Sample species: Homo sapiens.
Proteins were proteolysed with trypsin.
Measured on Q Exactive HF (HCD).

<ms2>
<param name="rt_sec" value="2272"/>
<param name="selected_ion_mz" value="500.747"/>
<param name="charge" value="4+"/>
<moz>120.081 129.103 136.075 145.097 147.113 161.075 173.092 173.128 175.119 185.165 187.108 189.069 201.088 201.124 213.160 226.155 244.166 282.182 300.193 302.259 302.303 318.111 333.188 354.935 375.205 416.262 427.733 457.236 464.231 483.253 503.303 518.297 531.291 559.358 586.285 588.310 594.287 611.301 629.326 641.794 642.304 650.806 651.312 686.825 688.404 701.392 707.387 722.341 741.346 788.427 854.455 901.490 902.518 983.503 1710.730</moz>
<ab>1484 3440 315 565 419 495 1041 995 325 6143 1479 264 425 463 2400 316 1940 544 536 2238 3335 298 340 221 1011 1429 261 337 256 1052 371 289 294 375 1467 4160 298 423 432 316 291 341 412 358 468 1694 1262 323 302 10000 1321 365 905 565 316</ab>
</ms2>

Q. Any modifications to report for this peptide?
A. Modifications to report: none.

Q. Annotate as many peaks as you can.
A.
147.113	y1+ +K
244.166	y2+ +P
375.205	y3+ +M
503.303	y4+ +K
707.387	y6+ +GF
854.455	y7+ +F
427.733	y7++
983.503	y8+ +E
586.285	y10++ +GM
650.806	y11++ +E
173.092	b2+ +AT
629.326	b6+
129.103	y1-H2O+
226.155	y2-H2O+
741.346	y13-H2O++
483.253	b5-H2O+
145.097	a2+
318.111	int EGM
464.231	int GFKM
120.081	Imm-F
651.312	y11++ iso1

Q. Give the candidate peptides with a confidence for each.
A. ATKAEQAEGMEFGFKMPK [0.99]
Probably mixed in: VLSIGDGIAR/2 at m/z 500.79, with y1+ 175.119, b2+ 213.160, b3+ 300.193, y4+ 416.262, y5+ 531.291, y6+ 588.310, y7+ 701.392, y8+ 788.427